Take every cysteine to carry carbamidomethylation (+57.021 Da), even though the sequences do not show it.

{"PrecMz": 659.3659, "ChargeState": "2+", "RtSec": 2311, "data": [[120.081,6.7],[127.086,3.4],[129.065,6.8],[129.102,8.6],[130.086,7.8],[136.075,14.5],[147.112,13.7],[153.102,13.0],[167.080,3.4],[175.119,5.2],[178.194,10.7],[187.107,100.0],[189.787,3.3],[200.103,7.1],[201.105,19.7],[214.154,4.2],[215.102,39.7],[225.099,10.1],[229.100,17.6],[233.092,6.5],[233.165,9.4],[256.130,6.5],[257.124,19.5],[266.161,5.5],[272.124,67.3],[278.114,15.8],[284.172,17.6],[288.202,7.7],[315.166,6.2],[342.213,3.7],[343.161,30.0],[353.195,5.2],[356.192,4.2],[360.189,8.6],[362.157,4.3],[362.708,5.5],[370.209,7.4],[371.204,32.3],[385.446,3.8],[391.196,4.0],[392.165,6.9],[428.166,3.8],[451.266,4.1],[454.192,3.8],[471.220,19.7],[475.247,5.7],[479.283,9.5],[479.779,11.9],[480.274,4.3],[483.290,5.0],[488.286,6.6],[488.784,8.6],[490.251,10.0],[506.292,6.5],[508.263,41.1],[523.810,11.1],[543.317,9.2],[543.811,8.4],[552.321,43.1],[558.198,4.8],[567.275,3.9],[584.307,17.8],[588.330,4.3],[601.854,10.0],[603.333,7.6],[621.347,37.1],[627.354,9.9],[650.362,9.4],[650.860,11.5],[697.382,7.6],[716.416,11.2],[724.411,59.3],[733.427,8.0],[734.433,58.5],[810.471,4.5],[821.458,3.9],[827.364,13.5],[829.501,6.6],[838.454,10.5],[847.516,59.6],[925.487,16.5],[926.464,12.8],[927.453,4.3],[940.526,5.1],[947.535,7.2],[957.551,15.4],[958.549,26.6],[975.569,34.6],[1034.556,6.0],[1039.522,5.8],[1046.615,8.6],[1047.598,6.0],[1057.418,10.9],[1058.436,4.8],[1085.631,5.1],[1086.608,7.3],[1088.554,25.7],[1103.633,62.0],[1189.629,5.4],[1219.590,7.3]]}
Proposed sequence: DVGAQILLHSHK
Reliability: 99%
Chemical formula: C58H96N18O17 | Theoretical neutral mass: 1316.7201 Da | Cleavages seen: 11 of 11 | Source protein: Cytosolic non-specific dipeptidase (CNDP2, Q96KP4) | Position in protein: 290-301 | Species: Homo sapiens | Neutral mass: 1316.717 Da | Stretches of unproven order: none
Assigned peaks:
| m/z | ion |
|---|---|
| 187.11 | a2+ |
| 272.12 | b3+ |
| 1103.63 | y10+ |
| 847.52 | y7+ |
| 734.43 | y6+ |
| 552.32 | y10++ |
| 508.26 | y4+ |
| 215.10 | b2+ |
| 621.35 | y5+ |
| 975.57 | y8+ |
| 371.20 | y3+ |
| 343.16 | b4+ |
| 958.55 | y8-NH3+ |
| 471.22 | b5+ |
| 257.12 | int(GAQ) |
| 584.31 | b6+ |
| 284.17 | y2+ |
| 147.11 | y1+ |
| 479.78 | y8-NH3++ |
| 650.86 | prec-NH3++ |
| 716.42 | y6-H2O+ |
| 523.81 | y9++ |
| 225.10 | int(HS) |
| 490.25 | y4-H2O+ |
| 601.85 | y11++ |
| 479.28 | y8-H2O++ |
| 650.36 | prec-H2O++ |
| 543.32 | y10-H2O++ |
| 129.10 | y1-H2O+ |
| 1046.62 | y9+ |
| 543.81 | y10-NH3++ |
| 130.09 | y1-NH3+ |
| 603.33 | y5-H2O+ |
| 697.38 | b7+ |
| 370.21 | int(GAQI) |
| 1086.61 | y10-NH3+ |
| 947.54 | b9+ |
| 200.10 | int(AQ) |
| 129.07 | int(GA) |
| 488.29 | y8++ |
| 829.50 | y7-H2O+ |
| 315.17 | a4+ |
| 1034.56 | b10+ |
| 266.16 | y2-H2O+ |
| 353.20 | y3-H2O+ |
| 1085.63 | y10-H2O+ |
| 810.47 | b8+ |
| 362.16 | int(HSH) |
| 356.19 | int(VGAQ) |
| 451.27 | int(LLHS) |
| 567.28 | b6-NH3+ |
| 454.19 | b5-NH3+ |

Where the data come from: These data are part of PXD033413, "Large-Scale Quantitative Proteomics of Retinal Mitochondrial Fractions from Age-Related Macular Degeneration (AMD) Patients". Biological source: Homo sapiens. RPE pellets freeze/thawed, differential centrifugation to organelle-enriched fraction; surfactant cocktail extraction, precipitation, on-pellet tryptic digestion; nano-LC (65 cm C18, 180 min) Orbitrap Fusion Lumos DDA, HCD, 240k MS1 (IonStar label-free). Sample conditions: material: retinal pigment epithelium, organelle-enriched fraction; clinical group: early AMD (Minnesota Grading System stage 2). Protease for the digest: trypsin. Data were collected on Orbitrap Fusion Lumos.